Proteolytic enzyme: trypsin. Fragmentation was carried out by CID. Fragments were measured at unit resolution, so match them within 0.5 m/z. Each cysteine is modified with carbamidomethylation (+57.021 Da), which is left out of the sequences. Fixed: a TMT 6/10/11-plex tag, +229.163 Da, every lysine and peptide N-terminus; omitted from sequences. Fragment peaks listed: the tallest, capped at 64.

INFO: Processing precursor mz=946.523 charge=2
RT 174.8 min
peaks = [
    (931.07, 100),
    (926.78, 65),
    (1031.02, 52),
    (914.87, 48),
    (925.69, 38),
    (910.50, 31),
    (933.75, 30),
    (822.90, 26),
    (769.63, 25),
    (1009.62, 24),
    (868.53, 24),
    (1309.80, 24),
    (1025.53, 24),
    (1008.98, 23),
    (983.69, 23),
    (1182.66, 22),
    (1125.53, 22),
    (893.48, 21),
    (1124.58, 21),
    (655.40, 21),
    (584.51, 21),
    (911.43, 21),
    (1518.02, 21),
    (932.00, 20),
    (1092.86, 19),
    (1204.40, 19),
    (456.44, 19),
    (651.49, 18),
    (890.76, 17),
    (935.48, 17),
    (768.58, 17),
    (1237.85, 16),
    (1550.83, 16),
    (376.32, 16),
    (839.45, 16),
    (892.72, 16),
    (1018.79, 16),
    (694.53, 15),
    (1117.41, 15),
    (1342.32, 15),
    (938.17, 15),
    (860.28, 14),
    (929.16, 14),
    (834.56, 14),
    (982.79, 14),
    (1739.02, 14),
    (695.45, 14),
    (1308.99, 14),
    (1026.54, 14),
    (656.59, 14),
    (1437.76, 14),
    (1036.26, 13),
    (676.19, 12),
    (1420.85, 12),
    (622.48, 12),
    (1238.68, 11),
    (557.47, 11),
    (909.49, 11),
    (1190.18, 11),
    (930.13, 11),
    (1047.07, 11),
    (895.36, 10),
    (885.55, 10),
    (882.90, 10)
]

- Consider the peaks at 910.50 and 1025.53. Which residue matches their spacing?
  gap=115.03; residue=aspartate (D); residue mass=115.03

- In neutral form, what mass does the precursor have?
  Applying (m/z − 1.00728) × 2 yields 1891.031 Da.

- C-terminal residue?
  Lysine, symbol K.

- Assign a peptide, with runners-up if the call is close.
  LLQAIVDQCMDK - 0.99

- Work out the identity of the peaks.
  376.32 (y1), 622.48 (y3), 910.50 (y5), 1025.53 (y6), 1124.58 (y7), 456.44 (b2), 584.51 (b3), 655.40 (b4), 768.58 (b5), 982.79 (b7), 893.48 (y5-17), 911.43 (y5 M+1), 1026.54 (y6 M+1)

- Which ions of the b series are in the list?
  b2, b3, b4, b5 and b7.

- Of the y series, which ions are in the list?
  y1, y3, y5, y6 and y7.

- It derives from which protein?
  Serine palmitoyltransferase 1 (Sptlc1, O35704), residues 411 to 422.